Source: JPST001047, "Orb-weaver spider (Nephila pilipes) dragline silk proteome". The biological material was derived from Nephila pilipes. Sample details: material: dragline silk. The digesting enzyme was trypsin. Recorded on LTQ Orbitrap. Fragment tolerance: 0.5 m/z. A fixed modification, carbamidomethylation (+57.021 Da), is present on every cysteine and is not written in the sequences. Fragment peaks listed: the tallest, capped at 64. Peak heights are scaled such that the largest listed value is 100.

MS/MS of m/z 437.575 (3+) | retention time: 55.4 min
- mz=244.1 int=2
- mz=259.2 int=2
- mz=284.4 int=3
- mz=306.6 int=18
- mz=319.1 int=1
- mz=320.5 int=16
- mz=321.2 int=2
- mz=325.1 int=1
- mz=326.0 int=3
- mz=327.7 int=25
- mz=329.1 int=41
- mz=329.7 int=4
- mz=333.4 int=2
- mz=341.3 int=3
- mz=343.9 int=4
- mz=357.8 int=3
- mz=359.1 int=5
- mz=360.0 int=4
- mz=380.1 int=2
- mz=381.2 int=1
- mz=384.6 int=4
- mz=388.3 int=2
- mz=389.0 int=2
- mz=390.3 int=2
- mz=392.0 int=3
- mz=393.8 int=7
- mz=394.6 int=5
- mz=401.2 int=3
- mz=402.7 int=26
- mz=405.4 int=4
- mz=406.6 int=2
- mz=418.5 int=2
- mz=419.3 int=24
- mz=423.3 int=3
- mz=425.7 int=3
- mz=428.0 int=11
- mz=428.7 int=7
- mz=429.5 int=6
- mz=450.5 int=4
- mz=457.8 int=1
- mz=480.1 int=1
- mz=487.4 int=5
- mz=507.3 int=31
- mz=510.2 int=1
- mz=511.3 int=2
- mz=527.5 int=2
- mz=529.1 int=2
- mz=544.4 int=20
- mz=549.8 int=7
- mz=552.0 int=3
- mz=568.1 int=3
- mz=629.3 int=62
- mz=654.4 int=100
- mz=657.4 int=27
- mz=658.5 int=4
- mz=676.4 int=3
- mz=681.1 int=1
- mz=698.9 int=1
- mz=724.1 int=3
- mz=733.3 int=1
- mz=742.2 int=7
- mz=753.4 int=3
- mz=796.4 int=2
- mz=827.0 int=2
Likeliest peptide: KETQGIFGGFVK, probability 99%
Modified residues: none | Chemical formula: C61H95N15O17 | Theoretical neutral mass: 1309.7030 Da | Explained intensity: 53% | Bonds covered: 4 of 11 | From protein: Uncharacterized protein (NPIL_674331, A0A8X6TQM9) | Position in protein: 14-25 | Organism: Nephila pilipes | Order not fixed by the main ion series: K1-Q4, G8-K12
Labelled peaks:
507.3,y5
654.4,y6
327.7,y6²⁺
487.4,b4
544.4,b5
657.4,b6
329.1,b6²⁺
402.7,b7²⁺
320.5,b6-H2O²⁺
658.5,b6 isotope